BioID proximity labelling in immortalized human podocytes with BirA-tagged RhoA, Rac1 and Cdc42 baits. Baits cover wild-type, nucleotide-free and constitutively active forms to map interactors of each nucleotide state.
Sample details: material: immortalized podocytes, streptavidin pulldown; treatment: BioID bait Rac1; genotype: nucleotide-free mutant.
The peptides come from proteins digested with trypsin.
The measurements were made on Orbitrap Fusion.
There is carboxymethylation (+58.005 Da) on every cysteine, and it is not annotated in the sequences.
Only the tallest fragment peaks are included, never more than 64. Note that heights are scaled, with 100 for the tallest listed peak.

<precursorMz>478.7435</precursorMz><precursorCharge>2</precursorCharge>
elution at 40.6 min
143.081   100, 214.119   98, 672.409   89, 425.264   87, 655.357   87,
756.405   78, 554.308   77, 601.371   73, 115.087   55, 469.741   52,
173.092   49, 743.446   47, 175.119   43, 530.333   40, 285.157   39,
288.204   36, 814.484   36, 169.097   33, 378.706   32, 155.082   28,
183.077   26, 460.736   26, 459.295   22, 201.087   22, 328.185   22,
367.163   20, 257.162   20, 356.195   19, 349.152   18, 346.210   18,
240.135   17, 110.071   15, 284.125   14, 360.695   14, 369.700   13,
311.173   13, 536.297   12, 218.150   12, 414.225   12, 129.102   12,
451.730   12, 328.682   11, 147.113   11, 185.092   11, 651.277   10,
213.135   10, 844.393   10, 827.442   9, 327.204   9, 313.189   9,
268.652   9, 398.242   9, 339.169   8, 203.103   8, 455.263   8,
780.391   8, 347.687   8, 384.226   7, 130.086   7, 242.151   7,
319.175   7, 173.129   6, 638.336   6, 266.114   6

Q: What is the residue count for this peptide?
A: The peptide has 8 residues.

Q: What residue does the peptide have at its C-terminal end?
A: It is arginine (R).

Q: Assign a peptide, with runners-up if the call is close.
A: EATTEHIR, 0.99

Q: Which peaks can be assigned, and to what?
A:
immonium H: 110.07
a2: 173.09
y1: 175.12
b2-H2O: 183.08
int. TT-H2O: 185.09
b2: 201.09
int. TT: 203.10
y4-H2O²⁺: 268.65
b3-H2O: 284.13
y2: 288.20
y5-H2O²⁺: 319.18
y5²⁺: 328.19
y6-H2O²⁺: 369.70
y6²⁺: 378.71
y7²⁺: 414.23
y3: 425.26
parent-H2O²⁺: 469.74
y4-H2O: 536.30
y4: 554.31
b6-H2O: 651.28
y5: 655.36
y6: 756.41
y7: 827.44

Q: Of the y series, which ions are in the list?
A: y1, y2, y3, y4, y5, y6 and y7.

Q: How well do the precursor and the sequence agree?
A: Calculated m/z 478.7434 implies an error of +0.1 ppm.

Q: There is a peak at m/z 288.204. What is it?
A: Peak m/z 288.204 -> y2: the last 2 residues (IR), charge 1+.

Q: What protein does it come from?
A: Talin-1 (TLN1, Q9Y490), residues 2147 to 2154.